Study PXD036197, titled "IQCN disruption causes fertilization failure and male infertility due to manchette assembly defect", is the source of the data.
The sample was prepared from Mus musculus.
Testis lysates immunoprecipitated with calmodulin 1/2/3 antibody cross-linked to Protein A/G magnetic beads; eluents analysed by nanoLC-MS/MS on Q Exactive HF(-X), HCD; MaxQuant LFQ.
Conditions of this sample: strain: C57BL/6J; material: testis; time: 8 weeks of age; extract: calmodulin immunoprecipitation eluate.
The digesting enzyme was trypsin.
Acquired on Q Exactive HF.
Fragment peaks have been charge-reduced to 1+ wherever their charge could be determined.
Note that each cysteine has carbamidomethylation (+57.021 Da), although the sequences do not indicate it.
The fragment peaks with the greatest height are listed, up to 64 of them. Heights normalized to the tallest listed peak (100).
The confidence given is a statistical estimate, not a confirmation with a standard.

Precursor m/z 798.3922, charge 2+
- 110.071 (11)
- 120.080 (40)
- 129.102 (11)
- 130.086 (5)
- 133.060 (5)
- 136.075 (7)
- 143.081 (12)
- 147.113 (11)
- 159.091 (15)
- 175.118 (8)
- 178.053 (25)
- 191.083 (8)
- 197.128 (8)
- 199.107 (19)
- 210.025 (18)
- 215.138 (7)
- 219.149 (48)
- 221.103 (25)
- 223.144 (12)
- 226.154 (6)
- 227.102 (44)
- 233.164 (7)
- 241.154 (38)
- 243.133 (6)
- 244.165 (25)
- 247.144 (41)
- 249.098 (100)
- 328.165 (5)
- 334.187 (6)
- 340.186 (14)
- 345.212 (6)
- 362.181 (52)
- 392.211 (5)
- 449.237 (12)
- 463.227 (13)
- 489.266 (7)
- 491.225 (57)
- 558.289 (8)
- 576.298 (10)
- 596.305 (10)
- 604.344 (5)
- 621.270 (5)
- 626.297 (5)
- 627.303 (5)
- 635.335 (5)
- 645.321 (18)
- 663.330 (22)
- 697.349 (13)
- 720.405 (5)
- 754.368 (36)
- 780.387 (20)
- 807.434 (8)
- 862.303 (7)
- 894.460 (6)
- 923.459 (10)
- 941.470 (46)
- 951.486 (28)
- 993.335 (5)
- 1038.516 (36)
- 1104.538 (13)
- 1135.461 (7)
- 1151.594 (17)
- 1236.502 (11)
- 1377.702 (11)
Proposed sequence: SMPELSGSSFGEVLR
Confidence: strong
Modifications: none; Theoretical neutral mass: 1594.7661 Da; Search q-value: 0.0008; Protein: PAS domain-containing serine/threonine-protein kinase (Pask, Q8CEE6); Protein positions: 1017-1031; Protein's organism: Mus musculus; Specificity: one end was not made by the enzyme; Order not fixed by the main ion series: S1-M2, P3-E4, F10-L14
Assigned peaks: 120.080 = imm. F, 175.118 = y1, 191.083 = a2, 576.298 = y11^2, 720.405 = y6, 807.434 = y7, 894.460 = y8, 951.486 = y9, 1038.516 = y10, 1151.594 = y11, 1377.702 = y13